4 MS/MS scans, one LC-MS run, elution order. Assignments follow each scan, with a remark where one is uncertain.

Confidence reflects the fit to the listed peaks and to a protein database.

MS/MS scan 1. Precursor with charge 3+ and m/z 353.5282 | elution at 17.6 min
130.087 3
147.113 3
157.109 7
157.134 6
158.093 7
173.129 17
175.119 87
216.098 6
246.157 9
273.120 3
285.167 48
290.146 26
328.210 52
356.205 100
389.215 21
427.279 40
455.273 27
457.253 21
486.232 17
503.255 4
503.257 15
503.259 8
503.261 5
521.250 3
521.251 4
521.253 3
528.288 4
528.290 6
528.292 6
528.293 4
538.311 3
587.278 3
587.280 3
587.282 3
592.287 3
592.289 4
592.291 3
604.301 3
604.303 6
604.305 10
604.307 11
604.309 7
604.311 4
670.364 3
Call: RQAVTNVDR
Assignment confidence: 99%
Calculated mass: 1057.5629 Da; Matched intensity: 75%; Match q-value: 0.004
Explained peaks: 356.205 b3 | 175.119 y1 | 328.210 a3 | 285.167 b2 | 427.279 a4 | 455.273 b4 | 290.146 y2 | 389.215 y3 | 486.232 y4-NH3 | 503.257 y4 | 604.305 y5 | 158.093 y1-NH3 | 157.109 y1-H2O | 216.098 internal TN | 587.278 y5-NH3 | 538.311 b5-H2O | 273.120 y2-NH3 | 670.364 b6

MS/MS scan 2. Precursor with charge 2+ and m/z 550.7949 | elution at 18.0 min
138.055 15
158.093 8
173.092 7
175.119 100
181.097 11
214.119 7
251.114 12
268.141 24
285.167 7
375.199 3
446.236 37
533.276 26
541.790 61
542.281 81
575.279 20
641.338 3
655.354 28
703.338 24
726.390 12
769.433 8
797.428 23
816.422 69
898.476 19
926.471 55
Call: QRLQEAAER
Assignment confidence: 99%
Calculated mass: 1099.5734 Da; Matched intensity: 88%; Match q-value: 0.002
Explained peaks: 175.119 y1 | 542.281 parent-NH3 2+ | 816.422 y7 | 541.790 parent-H2O 2+ | 926.471 b8 | 446.236 y4 | 655.354 b5 | 703.338 y6 | 268.141 b2-NH3 | 797.428 b7 | 575.279 y5 | 898.476 a8 | 726.390 b6 | 158.093 y1-NH3 | 769.433 a7 | 285.167 b2 | 375.199 y3

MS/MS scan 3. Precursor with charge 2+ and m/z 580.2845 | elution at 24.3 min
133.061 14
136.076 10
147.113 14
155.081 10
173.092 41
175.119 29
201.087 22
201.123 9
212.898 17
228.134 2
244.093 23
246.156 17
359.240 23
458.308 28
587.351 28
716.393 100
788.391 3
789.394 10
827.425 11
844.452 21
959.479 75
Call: AEDQEEVIAR
Assignment confidence: 99%
Calculated mass: 1158.5517 Da; Matched intensity: 82%; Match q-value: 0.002
Explained peaks: 716.393 y6 | 959.479 y8 | 173.092 a2 | 175.119 y1 | 458.308 y4 | 587.351 y5 | 244.093 internal DQ | 359.240 y3 | 201.087 b2 | 844.452 y7 | 246.156 y2 | 827.425 y7-NH3

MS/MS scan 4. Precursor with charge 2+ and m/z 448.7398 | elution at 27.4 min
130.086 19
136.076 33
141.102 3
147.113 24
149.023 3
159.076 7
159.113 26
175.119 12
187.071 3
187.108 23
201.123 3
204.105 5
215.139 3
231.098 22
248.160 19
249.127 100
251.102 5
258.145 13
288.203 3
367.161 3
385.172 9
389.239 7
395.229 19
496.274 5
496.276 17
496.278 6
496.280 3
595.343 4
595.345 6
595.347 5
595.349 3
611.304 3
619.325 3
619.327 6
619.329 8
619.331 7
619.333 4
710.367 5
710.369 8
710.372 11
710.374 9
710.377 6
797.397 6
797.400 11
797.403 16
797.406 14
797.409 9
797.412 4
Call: no reliable match

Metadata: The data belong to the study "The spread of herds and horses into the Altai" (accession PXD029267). Dental calculus demineralised in 0.5 M EDTA, reduced, alkylated, trypsin digested via FASP (Z samples) or SP3 (DA samples), C18 StageTip clean-up; nanoLC C18 HSS T3, data-dependent HCD top-12 on Q Exactive or Q Exactive HF. Sample details: organism: Homo sapiens; material: dental calculus (ancient). Protease used: trypsin. The data come from Q Exactive HF.